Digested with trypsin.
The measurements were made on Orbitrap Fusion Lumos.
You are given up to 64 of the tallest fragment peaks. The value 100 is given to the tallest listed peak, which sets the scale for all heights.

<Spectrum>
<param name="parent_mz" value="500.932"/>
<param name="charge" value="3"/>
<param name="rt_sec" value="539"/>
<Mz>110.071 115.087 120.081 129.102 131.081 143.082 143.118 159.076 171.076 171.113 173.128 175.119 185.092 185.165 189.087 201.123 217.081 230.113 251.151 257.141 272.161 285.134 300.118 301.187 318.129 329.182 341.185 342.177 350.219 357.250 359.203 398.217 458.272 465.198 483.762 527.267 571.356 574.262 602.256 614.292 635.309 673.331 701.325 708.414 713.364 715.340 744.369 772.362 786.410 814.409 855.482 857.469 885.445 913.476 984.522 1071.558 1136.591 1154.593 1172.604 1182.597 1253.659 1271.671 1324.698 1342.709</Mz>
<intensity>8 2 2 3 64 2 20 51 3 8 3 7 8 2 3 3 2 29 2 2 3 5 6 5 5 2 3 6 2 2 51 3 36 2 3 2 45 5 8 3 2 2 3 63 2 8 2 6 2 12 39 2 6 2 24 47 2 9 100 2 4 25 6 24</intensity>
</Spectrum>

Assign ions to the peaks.
110.071: Imm-H, 115.087: internal-AA-CO, 120.081: Imm-F, 131.081: a2+, 143.082: internal-AA, 143.118: internal-AV-CO, 159.076: b2+, 171.076: internal-TS-H2O, 171.113: internal-AV, 173.128: internal-VT-CO, 175.119: y1+, 185.092: internal-PS, 189.087: internal-TS, 201.123: internal-VT, 217.081: internal-SE, 230.113: b3+, 251.151: internal-HL, 257.141: internal-FH-CO, 272.161: internal-AVT, 285.134: internal-FH, 300.118: internal-TSE-H2O, 301.187: a4+, 318.129: internal-TSE, 329.182: b4+, 342.177: y3-NH3+, 350.219: internal-HLV, 359.203: y3+, 398.217: internal-FHL, 458.272: y4+, 465.198: internal-TSEF, 483.762: y8-H2O++, 571.356: y5+, 708.414: y6+, 855.482: y7+, 984.522: y8+, 1071.558: y9+, 1154.593: y10-H2O+, 1172.604: y10+, 1253.659: y11-H2O+, 1271.671: y11+, 1324.698: y12-H2O+, 1342.709: y12+

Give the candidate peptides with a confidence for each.
SAAVTSEFHLVPSR [0.99]

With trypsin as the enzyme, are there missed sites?
None.

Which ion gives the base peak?
m/z 1172.604 is identified as y10+, representing the last 10 residues (TSEFHLVPSR), charge 1+.